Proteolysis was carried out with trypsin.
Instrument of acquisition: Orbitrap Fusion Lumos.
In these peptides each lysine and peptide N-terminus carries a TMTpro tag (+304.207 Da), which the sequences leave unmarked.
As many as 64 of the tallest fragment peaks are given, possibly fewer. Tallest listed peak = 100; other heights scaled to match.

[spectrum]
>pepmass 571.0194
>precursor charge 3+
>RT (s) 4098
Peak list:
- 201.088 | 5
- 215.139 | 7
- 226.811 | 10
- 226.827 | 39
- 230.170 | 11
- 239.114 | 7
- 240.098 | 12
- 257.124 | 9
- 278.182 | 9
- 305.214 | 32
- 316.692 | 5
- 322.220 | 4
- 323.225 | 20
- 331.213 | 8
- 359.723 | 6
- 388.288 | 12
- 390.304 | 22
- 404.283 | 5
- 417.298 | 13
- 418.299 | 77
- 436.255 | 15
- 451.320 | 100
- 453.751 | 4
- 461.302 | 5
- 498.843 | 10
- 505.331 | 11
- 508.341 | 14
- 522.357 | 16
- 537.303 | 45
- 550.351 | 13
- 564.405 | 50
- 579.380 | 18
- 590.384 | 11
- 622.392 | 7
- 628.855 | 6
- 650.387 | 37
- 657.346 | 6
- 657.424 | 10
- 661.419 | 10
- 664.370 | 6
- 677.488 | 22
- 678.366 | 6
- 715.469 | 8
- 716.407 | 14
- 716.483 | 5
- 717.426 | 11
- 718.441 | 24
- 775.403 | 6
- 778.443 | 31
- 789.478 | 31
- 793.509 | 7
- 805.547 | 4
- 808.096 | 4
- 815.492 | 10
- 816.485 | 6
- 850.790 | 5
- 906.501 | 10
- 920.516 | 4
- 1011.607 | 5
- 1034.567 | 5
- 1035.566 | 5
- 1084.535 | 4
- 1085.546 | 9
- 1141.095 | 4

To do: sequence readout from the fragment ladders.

Precursor: m/z 571.0194; charge: 3+; neutral mass: 1710.036 Da.

The y-ion series, read from the C-terminus, with a start of 19.018 (water plus a proton):
y1 451.320: +432.302 = K(+304.21)
y2 564.405: +113.085 = L/I
y3 677.488: +113.083 = L/I
y4 805.547: +128.059 = Q
From the final y ion to the full peptide (MH+): 905.50 = a stretch of undetermined residues

Starting from a proton (1.007), the b series reads from the N-terminus:
b1 436.255: +435.248 = M with the terminal +304.21
b2 537.303: +101.048 = T
b3 650.387: +113.084 = L/I
b4 778.443: +128.056 = Q
b5 906.501: +128.058 = Q
b6 1034.567: +128.066 = Q
End of the b ladder to MH+ - H2O: 658.47 = a stretch of undetermined residues

The matching sequence is MTLQQQIIK, which has a calculated mass of 1710.036 Da. Telling L from I takes more than these masses.

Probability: 99%
Ions assigned:
- y1, 451.320
- y2, 564.405
- b2, 537.303
- b3, 650.387
- tag ion, 305.214
- b4, 778.443
- y3, 677.488
- b1, 436.255
- b5, 906.501
- a3, 622.392
- b6 iso1, 1035.566
- b6, 1034.567
- y4, 805.547